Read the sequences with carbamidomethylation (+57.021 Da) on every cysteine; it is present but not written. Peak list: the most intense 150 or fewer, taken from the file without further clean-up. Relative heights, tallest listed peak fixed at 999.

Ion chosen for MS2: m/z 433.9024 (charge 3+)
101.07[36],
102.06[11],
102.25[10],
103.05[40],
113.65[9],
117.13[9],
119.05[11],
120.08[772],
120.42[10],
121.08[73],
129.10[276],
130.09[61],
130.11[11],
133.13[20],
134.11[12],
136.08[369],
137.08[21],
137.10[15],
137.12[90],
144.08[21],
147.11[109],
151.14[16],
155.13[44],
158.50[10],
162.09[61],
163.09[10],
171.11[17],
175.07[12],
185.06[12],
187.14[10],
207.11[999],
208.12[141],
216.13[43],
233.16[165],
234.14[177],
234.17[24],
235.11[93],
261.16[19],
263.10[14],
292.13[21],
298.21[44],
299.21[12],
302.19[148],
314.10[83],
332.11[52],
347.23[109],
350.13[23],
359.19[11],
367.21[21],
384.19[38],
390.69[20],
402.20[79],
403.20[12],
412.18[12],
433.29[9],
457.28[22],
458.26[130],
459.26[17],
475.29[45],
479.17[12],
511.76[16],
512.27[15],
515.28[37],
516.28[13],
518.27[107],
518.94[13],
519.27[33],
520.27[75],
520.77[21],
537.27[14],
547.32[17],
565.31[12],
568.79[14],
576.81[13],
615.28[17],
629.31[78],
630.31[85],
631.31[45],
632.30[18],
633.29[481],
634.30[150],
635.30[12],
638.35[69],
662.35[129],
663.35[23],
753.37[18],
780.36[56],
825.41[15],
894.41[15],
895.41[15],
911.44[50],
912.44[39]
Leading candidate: FIKGTDYQLSK [high]
Modified residues: none
Cleavages seen: 9 of 10
Protein match: Tyrosine--tRNA ligase, cytoplasmic (YARS1, P54577)
Protein's organism: Homo sapiens
Order taken from the database: G4-T5
Fragment matches: 101.07: Imm-Q, 120.08: Imm-F, 121.08: Imm-F isotope, 129.10: y1-H2O, 130.09: y1-NH3, 130.11: y1-H2O isotope, 136.08: Imm-Y, 137.08: Imm-Y isotope, 147.11: y1, 216.13: y2-H2O, 233.16: a2, 234.14: y2, 234.17: a2 isotope, 261.16: b2, 292.13: int(YQ), 299.21: int(IKG), 347.23: y3, 402.20: int(KGTD), 403.20: int(KGTD) isotope, 457.28: y4-H2O, 458.26: y4-NH3, 459.26: y4-NH3 isotope, 475.29: y4, 511.76: y9-NH3²⁺, 512.27: y9-NH3²⁺ isotope, 520.27: y9²⁺, 520.77: y9²⁺ isotope, 547.32: b5, 576.81: y10²⁺, 638.35: y5, 662.35: b6, 663.35: b6 isotope, 753.37: y6, 825.41: b7, 894.41: y8-NH3, 895.41: y8-NH3 isotope, 911.44: y8, 912.44: y8 isotope

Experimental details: The analysed material came from Homo sapiens. The sample: extract: whole proteome; method: triplex SILAC (light/medium/heavy), basic reversed-phase fractionation, Q Exactive; silac mix: light lenalidomide 1 uM, medium lenalidomide 10 uM, heavy DMSO; fraction: 10. The protease here was trypsin. Peptides were fragmented with HCD.